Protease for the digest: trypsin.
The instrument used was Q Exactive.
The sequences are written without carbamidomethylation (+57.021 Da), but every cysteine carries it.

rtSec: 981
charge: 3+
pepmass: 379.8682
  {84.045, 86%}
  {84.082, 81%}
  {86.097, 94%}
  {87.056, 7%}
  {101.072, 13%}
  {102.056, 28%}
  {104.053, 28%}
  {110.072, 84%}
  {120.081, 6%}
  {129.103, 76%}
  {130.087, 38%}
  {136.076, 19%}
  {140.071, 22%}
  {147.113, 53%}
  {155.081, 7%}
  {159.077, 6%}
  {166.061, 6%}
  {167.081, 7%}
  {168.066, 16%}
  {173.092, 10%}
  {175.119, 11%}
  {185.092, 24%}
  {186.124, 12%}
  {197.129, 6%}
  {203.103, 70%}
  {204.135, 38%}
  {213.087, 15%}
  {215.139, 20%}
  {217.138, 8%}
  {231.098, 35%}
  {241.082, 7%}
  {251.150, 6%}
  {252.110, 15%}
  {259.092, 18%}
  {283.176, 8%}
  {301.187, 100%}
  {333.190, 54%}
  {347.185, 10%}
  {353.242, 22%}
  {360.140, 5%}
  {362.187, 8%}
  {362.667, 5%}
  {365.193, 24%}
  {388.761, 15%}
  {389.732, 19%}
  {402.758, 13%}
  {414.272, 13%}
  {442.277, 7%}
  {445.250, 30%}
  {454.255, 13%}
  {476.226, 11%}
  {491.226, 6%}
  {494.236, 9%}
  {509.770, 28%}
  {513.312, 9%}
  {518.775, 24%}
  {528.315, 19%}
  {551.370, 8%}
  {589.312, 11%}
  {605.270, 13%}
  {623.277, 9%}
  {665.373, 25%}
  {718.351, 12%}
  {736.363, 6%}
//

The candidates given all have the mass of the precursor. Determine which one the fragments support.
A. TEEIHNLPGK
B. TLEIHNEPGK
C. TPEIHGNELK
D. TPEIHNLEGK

Candidate A. b and y ions matched to peaks: 13 for A, 5 for B, 2 for C and 4 for D.

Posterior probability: 99%
Peak identities: 147.113 -> y1; 204.135 -> y2; 301.187 -> y3; 414.272 -> y4; 528.315 -> y5; 665.373 -> y6; 333.190 -> y6++; 389.732 -> y7++; 454.255 -> y8++; 518.775 -> y9++; 231.098 -> b2; 360.140 -> b3; 362.667 -> b6++; 129.103 -> y1-H2O; 130.087 -> y1-NH3; 186.124 -> y2-H2O; 283.176 -> y3-H2O; 445.250 -> y8-H2O++; 509.770 -> y9-H2O++; 213.087 -> b2-H2O; 203.103 -> a2; 155.081 -> internal PG; 241.082 -> internal EE-H2O; 251.150 -> internal IH; 252.110 -> internal HN; 259.092 -> internal EE; 365.193 -> internal IHN; 494.236 -> internal EIHN; 84.045 -> immonium E-H2O; 84.082 -> immonium K-NH3; 86.097 -> immonium L/I; 87.056 -> immonium N; 102.056 -> immonium E; 110.072 -> immonium H